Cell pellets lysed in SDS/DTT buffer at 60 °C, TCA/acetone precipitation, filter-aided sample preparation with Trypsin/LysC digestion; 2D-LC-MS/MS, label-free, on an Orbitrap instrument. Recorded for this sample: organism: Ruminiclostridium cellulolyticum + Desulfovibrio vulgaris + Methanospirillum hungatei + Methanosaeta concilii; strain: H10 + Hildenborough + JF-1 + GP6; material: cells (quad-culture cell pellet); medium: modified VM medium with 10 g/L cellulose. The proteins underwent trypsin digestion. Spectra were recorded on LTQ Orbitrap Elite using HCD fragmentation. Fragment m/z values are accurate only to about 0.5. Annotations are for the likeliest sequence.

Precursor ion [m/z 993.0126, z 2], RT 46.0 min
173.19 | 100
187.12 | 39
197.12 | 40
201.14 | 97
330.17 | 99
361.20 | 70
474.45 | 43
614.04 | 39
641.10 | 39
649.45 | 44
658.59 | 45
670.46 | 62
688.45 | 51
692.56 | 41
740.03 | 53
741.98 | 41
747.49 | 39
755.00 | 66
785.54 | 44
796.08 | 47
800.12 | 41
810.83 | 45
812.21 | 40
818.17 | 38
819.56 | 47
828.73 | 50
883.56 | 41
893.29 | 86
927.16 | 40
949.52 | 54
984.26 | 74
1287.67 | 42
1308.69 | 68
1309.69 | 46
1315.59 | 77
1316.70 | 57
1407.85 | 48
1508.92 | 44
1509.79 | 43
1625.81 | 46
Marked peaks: 361.20: y3 +TLK; 474.45: y4 +L; 670.46: y6 +PV; 1308.69: y12; 1407.85: y13 +V; 1508.92: y14 +T; 755.00: y14++; 828.73: y15++ +F; 893.29: y16++ +E; 201.14: b2 +TV; 330.17: b3 +E; 1315.59: b12; 173.19: a2; 984.26: parent-H2O++; 1309.69: y12 isotope; 1316.70: b12 isotope; 1509.79: y14 isotope
Top hit: TVEFTVTNDNTAPVLTLK + a sodium ion in place of a proton (+21.982 Da) (site open)
How sure: 0.90
Close rivals: none
Protein: SLH domain-containing protein (Ccel_3398, B8I1Q1); Organism: Ruminiclostridium cellulolyticum; Neutral mass: 1984.011 Da